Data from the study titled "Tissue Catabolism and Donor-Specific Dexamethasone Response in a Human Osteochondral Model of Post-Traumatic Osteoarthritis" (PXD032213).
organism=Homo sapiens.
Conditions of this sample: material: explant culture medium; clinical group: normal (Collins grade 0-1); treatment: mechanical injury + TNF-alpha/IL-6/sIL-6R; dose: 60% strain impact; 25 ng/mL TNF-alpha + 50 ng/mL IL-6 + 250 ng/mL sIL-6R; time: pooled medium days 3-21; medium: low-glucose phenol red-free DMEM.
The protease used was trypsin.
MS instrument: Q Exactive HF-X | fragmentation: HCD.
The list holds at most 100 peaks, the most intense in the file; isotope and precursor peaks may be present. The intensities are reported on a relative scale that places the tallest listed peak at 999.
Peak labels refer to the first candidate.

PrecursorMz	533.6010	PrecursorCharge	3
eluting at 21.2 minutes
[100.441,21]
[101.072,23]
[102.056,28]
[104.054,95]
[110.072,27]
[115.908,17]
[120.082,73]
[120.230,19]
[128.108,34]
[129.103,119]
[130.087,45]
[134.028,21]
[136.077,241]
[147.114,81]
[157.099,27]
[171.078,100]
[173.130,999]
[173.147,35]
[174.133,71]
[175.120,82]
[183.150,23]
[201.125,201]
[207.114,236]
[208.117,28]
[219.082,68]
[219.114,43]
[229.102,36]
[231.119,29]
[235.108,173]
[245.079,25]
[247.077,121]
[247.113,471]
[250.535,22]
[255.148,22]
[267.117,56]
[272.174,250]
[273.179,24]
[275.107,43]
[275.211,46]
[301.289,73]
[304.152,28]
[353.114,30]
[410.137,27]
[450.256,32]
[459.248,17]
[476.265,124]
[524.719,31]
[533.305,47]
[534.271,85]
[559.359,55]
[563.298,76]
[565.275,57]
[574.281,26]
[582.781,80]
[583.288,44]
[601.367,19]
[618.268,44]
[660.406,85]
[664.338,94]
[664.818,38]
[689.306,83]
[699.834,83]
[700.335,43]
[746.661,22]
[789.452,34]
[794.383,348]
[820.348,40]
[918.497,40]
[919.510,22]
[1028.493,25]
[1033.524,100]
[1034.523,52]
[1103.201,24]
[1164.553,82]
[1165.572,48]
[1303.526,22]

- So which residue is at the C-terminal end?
  It is lysine (K).

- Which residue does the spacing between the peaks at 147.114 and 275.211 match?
  Gap of 128.097 observed, consistent with residue mass 128.095 for lysine (K).

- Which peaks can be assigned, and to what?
  102.06 -> Imm-E | 104.05 -> Imm-M | 129.10 -> y1-H2O+ | 130.09 -> y1-NH3+ | 136.08 -> Imm-Y | 147.11 -> y1+ | 173.13 -> a2+ | 174.13 -> a2+ iso1 | 201.13 -> b2+ | 275.21 -> y2+ | 559.36 -> y5+ | 574.28 -> y10-NH3++ | 582.78 -> y10++ | 583.29 -> y10++ iso1 | 660.41 -> y6+ | 699.83 -> y12++ | 700.34 -> y12++ iso1 | 789.45 -> y7+ | 918.50 -> y8+ | 1033.52 -> y9+ | 1034.52 -> y9+ iso1 | 1164.55 -> y10+

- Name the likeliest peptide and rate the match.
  {"SIAYMDEETGNLKK": "99%"}